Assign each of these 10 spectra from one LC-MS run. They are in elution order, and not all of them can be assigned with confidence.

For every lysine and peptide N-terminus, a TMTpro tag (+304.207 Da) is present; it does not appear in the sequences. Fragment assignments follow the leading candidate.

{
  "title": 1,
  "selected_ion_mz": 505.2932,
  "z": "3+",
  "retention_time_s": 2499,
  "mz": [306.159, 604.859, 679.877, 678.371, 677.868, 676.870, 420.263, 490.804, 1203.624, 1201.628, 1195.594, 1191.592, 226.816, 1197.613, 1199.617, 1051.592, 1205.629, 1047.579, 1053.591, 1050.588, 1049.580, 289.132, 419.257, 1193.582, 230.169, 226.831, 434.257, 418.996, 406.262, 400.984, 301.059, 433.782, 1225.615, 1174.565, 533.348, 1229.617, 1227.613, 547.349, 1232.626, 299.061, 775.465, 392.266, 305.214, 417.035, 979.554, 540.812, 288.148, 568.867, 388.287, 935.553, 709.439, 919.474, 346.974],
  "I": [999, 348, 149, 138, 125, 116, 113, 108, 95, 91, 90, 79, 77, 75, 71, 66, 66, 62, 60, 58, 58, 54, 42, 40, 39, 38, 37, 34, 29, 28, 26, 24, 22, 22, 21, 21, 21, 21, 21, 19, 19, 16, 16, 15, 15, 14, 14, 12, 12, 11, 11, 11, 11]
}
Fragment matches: 288.148 y2-H2O; 289.132 y2-NH3; 305.214 cleaved tag; 306.159 y2; 406.262 a1; 433.782 b2++; 434.257 b1; 490.804 b3++; 540.812 y6++; 547.349 b4++; 604.859 b5++; 775.465 int. KNID
Shortlist:
  EKNIDMR (90%)
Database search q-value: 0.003
Residues whose order the peaks leave open: M6-R7

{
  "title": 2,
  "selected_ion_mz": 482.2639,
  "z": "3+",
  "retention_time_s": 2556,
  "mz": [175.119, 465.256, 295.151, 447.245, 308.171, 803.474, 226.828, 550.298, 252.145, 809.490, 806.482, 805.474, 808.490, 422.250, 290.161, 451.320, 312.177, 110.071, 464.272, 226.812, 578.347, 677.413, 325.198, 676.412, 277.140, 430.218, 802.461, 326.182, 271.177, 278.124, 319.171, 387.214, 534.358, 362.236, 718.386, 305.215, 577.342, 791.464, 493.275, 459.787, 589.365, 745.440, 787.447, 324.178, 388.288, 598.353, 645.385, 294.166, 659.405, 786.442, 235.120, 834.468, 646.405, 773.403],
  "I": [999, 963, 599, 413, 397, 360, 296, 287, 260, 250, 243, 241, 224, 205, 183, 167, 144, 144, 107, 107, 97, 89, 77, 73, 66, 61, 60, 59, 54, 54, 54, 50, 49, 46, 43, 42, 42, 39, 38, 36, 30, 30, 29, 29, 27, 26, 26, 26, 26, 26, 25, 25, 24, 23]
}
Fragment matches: 305.215 cleaved tag; 362.236 b1; 451.320 y1; 493.275 b2; 534.358 y2-CH4SO; 550.298 b3; 598.353 y2; 718.386 b5
Shortlist:
  GMGPAEM(+15.99)K (90%)
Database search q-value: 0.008
Residues whose order the peaks leave open: P4-A5

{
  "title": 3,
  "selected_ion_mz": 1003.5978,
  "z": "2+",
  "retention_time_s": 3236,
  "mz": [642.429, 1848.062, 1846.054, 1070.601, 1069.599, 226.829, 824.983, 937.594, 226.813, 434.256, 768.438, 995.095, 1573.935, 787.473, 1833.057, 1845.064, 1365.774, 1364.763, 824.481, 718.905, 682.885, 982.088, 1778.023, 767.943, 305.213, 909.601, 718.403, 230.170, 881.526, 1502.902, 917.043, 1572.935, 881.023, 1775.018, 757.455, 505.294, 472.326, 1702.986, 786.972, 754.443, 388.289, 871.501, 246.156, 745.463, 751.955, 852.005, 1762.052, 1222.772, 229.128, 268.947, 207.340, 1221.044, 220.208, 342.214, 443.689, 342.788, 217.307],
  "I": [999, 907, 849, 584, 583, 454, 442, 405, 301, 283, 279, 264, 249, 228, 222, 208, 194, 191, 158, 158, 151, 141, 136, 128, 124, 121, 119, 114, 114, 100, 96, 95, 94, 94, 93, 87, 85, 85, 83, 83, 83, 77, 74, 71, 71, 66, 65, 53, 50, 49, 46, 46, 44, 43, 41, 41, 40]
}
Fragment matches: 229.128 y2-NH3; 246.156 y2; 305.213 cleaved tag; 342.214 y3-NH3; 434.256 b1; 472.326 y4; 505.294 b2; 642.429 y6; 682.885 b7++; 718.403 b8++; 718.905 b8++ isotope; 757.455 y7; 767.943 b9++; 786.972 y12++; 824.481 b10++; 871.501 y8; 881.023 b11++; 881.526 b11++ isotope; 909.601 a3; 937.594 b3; 1069.599 y10; 1070.601 y10 isotope; 1364.763 b7; 1365.774 b7 isotope; 1572.935 y12
Shortlist:
  EAKPTNDAVLIAR (99%)
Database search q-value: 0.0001
Residues whose order the peaks leave open: P4-T5, A12-R13

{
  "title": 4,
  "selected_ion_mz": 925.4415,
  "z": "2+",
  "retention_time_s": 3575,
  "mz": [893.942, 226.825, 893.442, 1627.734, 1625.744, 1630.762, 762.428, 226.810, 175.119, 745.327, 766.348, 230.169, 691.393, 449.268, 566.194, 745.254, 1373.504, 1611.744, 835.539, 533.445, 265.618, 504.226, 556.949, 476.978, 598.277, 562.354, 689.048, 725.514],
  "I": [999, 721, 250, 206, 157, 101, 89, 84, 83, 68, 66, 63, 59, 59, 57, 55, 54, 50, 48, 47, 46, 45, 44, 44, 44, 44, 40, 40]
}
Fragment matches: 175.119 y1; 449.268 b2; 562.354 b3; 691.393 b4; 762.428 b5; 893.442 precursor-CH4SO++
Shortlist:
  GSIEAM(+15.99)TNAAMYDR (50%)
  GSIEAMTNAAM(+15.99)YDR (35%)

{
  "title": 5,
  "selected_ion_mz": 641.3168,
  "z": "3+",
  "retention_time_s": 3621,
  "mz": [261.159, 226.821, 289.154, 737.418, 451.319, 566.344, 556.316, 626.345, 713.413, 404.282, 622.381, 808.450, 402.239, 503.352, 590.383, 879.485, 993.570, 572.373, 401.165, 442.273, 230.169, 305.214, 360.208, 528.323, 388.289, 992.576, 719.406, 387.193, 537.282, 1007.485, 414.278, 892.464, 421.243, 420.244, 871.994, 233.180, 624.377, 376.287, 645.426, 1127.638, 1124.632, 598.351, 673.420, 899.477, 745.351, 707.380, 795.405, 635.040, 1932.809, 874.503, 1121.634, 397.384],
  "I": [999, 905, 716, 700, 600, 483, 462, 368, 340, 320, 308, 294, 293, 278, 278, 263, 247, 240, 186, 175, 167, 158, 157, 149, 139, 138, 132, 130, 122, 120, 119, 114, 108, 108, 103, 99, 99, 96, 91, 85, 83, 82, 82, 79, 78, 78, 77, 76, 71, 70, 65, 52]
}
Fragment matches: 305.214 cleaved tag; 537.282 y4; 598.351 a3; 626.345 b3; 707.380 y6; 892.464 y8; 1007.485 y9
Shortlist:
  SSFM(+15.99)AADGQGLTFNR (90%)
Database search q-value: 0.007
Residues whose order the peaks leave open: S1-F3, M4-A6, G8-Q9, G10-L11, T12-R15

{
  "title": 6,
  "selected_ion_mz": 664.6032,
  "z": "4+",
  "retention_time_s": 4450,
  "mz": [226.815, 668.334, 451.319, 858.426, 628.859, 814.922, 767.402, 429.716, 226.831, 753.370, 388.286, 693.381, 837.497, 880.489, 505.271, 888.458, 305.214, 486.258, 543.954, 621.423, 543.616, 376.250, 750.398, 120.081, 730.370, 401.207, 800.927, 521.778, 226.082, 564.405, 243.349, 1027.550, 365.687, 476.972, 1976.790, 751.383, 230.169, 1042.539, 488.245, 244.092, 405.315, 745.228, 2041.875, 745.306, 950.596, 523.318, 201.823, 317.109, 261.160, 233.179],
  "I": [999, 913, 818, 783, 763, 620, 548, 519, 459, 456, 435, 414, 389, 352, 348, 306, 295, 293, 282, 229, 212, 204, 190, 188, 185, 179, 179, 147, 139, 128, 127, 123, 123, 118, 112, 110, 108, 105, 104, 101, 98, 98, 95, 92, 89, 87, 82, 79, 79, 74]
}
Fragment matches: 120.081 imm(F); 226.082 int. EN-H2O; 244.092 int. EN; 261.160 int. FL; 305.214 cleaved tag; 376.250 b1; 488.245 y4-NH3; 505.271 y4; 523.318 b2; 628.859 b6++; 668.334 y5; 693.381 b7++; 750.398 b8++; 753.370 b4; 767.402 y6; 814.922 b9++; 880.489 y7; 888.458 b10++; 1027.550 y8
Shortlist:
  AFDDAKENEFLVYTQTR (99%)
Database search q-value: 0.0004
Residues whose order the peaks leave open: A5-K6, T14-R17

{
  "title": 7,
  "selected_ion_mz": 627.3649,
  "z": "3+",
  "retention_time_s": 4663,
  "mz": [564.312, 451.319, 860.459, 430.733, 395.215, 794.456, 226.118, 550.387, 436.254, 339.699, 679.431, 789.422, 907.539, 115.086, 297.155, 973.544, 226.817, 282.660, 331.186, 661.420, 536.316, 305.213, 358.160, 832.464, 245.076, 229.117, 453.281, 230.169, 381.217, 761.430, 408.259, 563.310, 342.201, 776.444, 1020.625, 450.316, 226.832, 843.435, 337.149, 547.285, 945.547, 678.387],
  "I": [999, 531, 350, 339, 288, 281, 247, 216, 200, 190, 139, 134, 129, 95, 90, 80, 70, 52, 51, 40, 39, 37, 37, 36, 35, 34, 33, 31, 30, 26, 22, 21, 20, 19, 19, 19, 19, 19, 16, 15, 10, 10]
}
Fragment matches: 226.118 int. QP; 229.117 int. ID; 245.076 int. DE; 297.155 int. PQA; 305.213 cleaved tag; 342.201 int. IID; 358.160 int. IDE; 408.259 a1; 436.254 b1; 451.319 y1; 536.316 a2; 547.285 b2-NH3; 550.387 y2; 564.312 b2; 661.420 y3-H2O; 679.431 y3; 761.430 a4; 776.444 y4-H2O; 789.422 b4; 794.456 y4; 832.464 a5; 843.435 b5-NH3; 860.459 b5; 907.539 y5; 945.547 a6; 973.544 b6; 1020.625 y6
Shortlist:
  MQPQAIIDEVK (99%)
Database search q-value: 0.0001
Residues whose order the peaks leave open: P3-Q4

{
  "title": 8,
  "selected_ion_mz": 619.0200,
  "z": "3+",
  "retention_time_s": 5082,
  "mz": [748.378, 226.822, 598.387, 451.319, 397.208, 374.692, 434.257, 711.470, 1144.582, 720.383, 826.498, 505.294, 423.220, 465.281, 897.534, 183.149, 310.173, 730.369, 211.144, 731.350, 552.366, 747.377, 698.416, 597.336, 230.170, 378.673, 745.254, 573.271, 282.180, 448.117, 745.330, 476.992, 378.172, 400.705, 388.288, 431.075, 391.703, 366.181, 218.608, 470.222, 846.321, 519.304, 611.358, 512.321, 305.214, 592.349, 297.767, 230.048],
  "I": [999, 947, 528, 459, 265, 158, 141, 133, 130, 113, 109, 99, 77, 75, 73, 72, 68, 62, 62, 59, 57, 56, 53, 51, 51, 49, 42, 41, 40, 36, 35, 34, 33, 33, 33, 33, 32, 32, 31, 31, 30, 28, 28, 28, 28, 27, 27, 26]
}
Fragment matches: 183.149 int. PL-CO; 211.144 int. PL; 282.180 int. PLA; 305.214 cleaved tag; 397.208 int. PLAD; 434.257 b1; 451.319 y1; 505.294 b2; 598.387 y2; 711.470 y3; 720.383 a4; 730.369 b4-H2O; 731.350 b4-NH3; 748.378 b4; 826.498 y4; 897.534 y5; 1144.582 b8
Shortlist:
  EANEPLADLFK (99%)
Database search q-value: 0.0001
Residues whose order the peaks leave open: N3-E4, P5-L6

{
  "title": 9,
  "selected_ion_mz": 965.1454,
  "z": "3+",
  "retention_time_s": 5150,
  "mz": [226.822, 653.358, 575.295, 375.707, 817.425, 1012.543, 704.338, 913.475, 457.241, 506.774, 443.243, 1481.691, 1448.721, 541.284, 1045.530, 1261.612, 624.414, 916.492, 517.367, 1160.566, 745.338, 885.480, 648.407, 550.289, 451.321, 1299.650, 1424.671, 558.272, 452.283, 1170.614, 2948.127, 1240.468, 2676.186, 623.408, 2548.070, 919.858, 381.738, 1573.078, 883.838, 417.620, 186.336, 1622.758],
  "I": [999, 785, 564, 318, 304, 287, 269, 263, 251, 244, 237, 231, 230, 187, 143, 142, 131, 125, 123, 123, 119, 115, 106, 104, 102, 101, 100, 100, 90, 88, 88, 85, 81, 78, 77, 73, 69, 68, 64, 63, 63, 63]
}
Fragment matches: 452.283 b1; 558.272 y5-NH3; 575.295 y5; 653.358 b3; 704.338 y6; 817.425 y7; 885.480 a5; 913.475 b5; 916.492 y8; 1012.543 b6; 1045.530 y9; 1160.566 y10; 1170.614 b8; 1261.612 y11; 1299.650 b9; 1424.671 y12; 1481.691 y13
Shortlist:
  FSNPYVSAELGYTDEVIEPAMTR (99%)
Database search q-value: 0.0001
Residues whose order the peaks leave open: S2-N3, P4-Y5, S7-A8, P19-R23

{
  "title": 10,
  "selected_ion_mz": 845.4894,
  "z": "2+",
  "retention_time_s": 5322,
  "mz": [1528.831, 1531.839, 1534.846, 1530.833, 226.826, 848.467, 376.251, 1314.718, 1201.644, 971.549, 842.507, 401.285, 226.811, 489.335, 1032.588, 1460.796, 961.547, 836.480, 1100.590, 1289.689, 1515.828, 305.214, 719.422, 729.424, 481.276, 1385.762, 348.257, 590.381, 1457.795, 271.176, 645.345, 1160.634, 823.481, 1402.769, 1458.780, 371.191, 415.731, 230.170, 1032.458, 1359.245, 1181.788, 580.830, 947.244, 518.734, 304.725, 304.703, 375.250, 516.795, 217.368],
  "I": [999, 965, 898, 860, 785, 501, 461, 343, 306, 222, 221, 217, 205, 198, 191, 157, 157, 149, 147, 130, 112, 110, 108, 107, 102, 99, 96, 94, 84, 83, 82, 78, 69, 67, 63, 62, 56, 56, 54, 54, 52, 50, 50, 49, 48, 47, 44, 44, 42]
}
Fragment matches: 271.176 y2-NH3; 305.214 cleaved tag; 348.257 a1; 371.191 int. QEL; 376.251 b1; 401.285 y3; 489.335 b2; 590.381 b3; 719.422 b4; 729.424 y6; 836.480 precursor-H2O++; 842.507 y7; 848.467 b5; 961.547 b6; 971.549 y8; 1032.588 b7; 1100.590 y9; 1160.634 b8; 1201.644 y10; 1289.689 b9; 1314.718 y11; 1402.769 b10
Shortlist:
  ALTEEIAQELLR (99%)
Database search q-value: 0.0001
Residues whose order the peaks leave open: L11-R12

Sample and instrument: organism=Bdellovibrio bacteriovorus HD100. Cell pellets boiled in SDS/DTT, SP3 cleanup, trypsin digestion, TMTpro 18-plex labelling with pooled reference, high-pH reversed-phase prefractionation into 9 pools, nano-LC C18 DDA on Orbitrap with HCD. Sample details: strain: HD100 and K-12 MG1655; material: cell pellet; genotype: wild type; medium: Ca/HEPES buffer. The proteins underwent trypsin digestion. Spectra were acquired on Orbitrap Fusion Lumos.